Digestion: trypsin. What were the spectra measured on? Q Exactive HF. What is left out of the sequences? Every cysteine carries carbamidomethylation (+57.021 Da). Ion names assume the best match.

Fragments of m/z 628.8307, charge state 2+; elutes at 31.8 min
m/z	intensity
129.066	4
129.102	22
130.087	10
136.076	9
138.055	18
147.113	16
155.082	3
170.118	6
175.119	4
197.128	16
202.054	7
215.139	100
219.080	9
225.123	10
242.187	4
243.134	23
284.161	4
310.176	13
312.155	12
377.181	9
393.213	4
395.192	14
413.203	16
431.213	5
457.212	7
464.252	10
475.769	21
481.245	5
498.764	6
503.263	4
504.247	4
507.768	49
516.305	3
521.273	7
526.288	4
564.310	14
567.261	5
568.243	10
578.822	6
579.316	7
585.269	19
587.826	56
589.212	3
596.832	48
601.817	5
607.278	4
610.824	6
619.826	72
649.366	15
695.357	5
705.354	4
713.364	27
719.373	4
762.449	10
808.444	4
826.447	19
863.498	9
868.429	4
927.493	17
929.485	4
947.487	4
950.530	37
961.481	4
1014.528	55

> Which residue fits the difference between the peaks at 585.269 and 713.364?
Spacing 128.095 -> lysine (K), residue mass 128.095.

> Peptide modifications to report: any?
Yes. Modification(s): oxidation on M8.

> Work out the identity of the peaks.
147.113 -> y1 | 310.176 -> y2 | 457.212 -> y3 | 585.269 -> y4 | 713.364 -> y5 | 826.447 -> y6 | 927.493 -> y7 | 464.252 -> y7++ | 1014.528 -> y8 | 507.768 -> y8++ | 564.310 -> y9++ | 243.134 -> b2 | 431.213 -> b4 | 947.487 -> b8 | 129.102 -> y1-H2O | 130.087 -> y1-NH3 | 393.213 -> y3-CH4SO | 521.273 -> y4-CH4SO | 567.261 -> y4-H2O | 568.243 -> y4-NH3 | 649.366 -> y5-CH4SO | 762.449 -> y6-CH4SO | 863.498 -> y7-CH4SO | 950.530 -> y8-CH4SO | 475.769 -> y8-CH4SO++ | 498.764 -> y8-H2O++ | 225.123 -> b2-H2O | 312.155 -> b3-H2O | 413.203 -> b4-H2O | 526.288 -> b5-H2O | 215.139 -> a2 | 596.832 -> parent-CH4SO++ | 619.826 -> parent-H2O++ | 242.187 -> internal LK | 136.076 -> imm. Y

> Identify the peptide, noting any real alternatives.
EISTLKQM(ox)YK
ID confidence: 0.99

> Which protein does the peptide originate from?
Matrixin family metalloprotease (C6Y08_09240, A0A241RN09, Lactiplantibacillus pentosus), residues 221 to 230; the same sequence is also encoded elsewhere (other genes: 3).

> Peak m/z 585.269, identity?
The signal at m/z 585.269 corresponds to y4, namely the last 4 residues (QMYK), charge 1+.

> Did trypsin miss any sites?
1, after K6.